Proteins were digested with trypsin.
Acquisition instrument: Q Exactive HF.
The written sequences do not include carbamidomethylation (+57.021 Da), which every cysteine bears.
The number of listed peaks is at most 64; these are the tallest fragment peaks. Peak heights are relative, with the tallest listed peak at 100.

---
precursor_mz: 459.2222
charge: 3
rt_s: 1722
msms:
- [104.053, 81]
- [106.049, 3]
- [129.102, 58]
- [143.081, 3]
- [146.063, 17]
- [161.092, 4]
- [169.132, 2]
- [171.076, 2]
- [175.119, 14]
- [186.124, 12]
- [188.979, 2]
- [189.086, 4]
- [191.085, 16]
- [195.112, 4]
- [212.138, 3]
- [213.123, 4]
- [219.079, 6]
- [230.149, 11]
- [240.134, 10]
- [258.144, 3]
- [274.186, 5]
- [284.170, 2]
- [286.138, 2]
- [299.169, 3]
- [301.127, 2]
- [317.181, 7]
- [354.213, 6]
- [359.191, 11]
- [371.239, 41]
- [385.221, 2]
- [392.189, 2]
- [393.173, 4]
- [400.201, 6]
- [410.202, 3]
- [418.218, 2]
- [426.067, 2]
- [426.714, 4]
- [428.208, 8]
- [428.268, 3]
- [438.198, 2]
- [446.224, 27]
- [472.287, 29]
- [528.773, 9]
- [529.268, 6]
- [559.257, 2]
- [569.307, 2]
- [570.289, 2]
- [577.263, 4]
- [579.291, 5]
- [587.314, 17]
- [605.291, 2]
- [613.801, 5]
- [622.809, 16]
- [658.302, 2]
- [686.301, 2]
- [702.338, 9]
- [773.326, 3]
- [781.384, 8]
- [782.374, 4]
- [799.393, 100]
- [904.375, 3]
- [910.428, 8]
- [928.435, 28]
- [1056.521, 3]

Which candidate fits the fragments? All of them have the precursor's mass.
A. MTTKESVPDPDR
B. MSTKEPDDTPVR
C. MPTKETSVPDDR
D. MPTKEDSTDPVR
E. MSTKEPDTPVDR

Answer: B

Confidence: secure
Fragment ions:
y1	175.119
y2	274.186
y3	371.239
y3 2+	186.124
y4	472.287
y5	587.314
y6	702.338
y7	799.393
y7 2+	400.201
y8	928.435
y9	1056.521
y9 2+	528.773
y10 2+	579.291
y11 2+	622.809
b2	219.079
b5	577.263
b8	904.375
y3-NH3	354.213
y5-H2O	569.307
y5-NH3	570.289
y7-H2O	781.384
y7-NH3	782.374
y8-H2O	910.428
y11-H2O 2+	613.801
b5-H2O	559.257
a2	191.085
internal-ST-CO	161.092
internal-ST-H2O	171.076
internal-ST	189.086
internal-TK-H2O	212.138
internal-TK	230.149
internal-KE-H2O	240.134
internal-KE	258.144
internal-STK-H2O	299.169
internal-STK	317.181
internal-TKE	359.191
internal-STKE	446.224
immonium M	104.053